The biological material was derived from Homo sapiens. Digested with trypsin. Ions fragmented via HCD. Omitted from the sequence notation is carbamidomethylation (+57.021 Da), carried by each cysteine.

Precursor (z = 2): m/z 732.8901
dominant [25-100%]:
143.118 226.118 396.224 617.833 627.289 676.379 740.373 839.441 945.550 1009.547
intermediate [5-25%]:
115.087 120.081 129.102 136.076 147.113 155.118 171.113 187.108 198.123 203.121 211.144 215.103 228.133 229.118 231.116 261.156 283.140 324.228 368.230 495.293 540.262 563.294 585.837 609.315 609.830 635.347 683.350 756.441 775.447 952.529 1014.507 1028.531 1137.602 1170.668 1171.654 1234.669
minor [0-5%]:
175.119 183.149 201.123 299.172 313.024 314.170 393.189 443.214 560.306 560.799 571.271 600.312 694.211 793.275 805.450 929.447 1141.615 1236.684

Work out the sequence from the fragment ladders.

The precursor's neutral mass is 1463.766 Da, given m/z 732.8901 and charge 2+.

Here is the y series, read from the C-terminus and starting from water plus a proton (19.018):
y1 175.119: +156.101 = R
y3 393.189: +218.070 = possibly A + M(+15.99), or M + S
y4 540.262: +147.073 = F
y5 627.289: +87.027 = S
y6 740.373: +113.084 = L/I
y7 839.441: +99.068 = V
y8 952.529: +113.088 = L/I
y9 1009.547: +57.018 = G
y10 1137.602: +128.055 = Q
y11 1234.669: +97.067 = P
What is left from the last y ion to MH+: 230.10 = possibly E + T, or M + V

Result: <gap 230.10>PQGLVLSF<gap 218.070>R, incomplete where a mass is shown. Any L could be I.

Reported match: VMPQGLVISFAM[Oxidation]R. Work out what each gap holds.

The gap of 230.10 is VM, calculated 230.109.
The gap of 218.070 is AM[Oxidation], calculated 218.073.
Peptide mass: 1463.763 Da (calculated).

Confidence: 0.99
Peak assignments: 120.081 -> imm. F | 143.118 -> int GL-CO | 171.113 -> int GL | 175.119 -> y1 | 198.123 -> int PQ-CO | 201.123 -> int IS | 203.121 -> a2 | 226.118 -> int PQ | 231.116 -> b2 | 283.140 -> int PQG | 299.172 -> int QGL | 393.189 -> y3 | 396.224 -> int PQGL | 495.293 -> int PQGLV | 540.262 -> y4 | 560.306 -> y10-H2O(2+) | 560.799 -> y10-NH3(2+) | 563.294 -> y5-CH4SO | 585.837 -> y11-CH4SO(2+) | 609.315 -> b6-NH3 | 617.833 -> y11(2+) | 627.289 -> y5 | 676.379 -> y6-CH4SO | 683.350 -> y12(2+) | 740.373 -> y6 | 775.447 -> y7-CH4SO | 839.441 -> y7 | 945.550 -> y9-CH4SO | 952.529 -> y8 | 1009.547 -> y9 | 1137.602 -> y10 | 1234.669 -> y11